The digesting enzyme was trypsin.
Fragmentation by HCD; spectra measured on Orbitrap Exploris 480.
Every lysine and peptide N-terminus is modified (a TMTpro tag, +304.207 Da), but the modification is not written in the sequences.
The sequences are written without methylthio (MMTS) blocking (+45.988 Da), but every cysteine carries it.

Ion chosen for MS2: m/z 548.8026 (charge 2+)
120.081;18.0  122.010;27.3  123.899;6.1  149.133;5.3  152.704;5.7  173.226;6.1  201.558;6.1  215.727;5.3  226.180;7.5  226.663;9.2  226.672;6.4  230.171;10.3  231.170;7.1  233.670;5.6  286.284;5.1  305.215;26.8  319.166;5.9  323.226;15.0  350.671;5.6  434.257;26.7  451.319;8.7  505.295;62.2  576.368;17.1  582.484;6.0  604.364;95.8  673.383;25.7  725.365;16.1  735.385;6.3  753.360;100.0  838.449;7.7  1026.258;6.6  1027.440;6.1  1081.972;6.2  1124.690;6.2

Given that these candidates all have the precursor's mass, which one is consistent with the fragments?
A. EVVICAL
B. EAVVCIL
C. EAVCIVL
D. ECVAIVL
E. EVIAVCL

Option C. Series b and y, matched ions: 1 for A, 3 for B, 5 for C, 3 for D and 1 for E.

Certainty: 95%
Matched peaks: 231.170 -> y2, 305.215 -> cleaved tag, 434.257 -> b1, 505.295 -> b2, 576.368 -> a3, 604.364 -> b3, 725.365 -> a4, 753.360 -> b4